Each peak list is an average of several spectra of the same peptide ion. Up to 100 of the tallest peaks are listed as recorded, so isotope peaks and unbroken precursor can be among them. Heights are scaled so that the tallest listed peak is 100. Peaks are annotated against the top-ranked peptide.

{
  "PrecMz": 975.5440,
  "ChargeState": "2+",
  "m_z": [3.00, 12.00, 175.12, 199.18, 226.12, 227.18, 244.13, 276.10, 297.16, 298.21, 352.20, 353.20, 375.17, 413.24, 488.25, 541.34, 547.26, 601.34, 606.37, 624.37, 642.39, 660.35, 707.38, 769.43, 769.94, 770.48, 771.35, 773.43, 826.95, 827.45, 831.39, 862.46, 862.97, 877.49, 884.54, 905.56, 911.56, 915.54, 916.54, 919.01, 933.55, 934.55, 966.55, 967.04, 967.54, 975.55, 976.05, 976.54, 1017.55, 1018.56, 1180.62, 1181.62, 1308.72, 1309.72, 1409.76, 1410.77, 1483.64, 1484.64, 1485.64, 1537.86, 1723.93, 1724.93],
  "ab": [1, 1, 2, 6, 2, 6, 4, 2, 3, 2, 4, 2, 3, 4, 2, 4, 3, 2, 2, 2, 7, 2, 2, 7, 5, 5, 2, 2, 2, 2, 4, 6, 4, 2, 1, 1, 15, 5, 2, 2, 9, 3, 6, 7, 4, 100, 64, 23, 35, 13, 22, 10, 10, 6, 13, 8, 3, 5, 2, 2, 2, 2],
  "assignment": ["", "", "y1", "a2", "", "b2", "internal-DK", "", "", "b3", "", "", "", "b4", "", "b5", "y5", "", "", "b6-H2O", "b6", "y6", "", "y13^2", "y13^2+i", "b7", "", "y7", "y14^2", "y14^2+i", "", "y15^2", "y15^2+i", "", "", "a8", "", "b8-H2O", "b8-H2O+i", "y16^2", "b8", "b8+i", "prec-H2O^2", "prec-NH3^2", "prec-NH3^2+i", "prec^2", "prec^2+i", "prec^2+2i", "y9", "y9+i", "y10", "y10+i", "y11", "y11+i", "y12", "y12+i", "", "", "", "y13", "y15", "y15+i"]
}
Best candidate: IIADKTKYPFLLSNGNR (confident, 99%)
Chemical formula: C89H144N24O25 | Share of listed intensity explained: 88% | Bond coverage: 12 of 16 | Order not shown by the fragments: P9-F10, S13-N16

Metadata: Species sampled: Escherichia coli. Method used for fragmentation: HCD.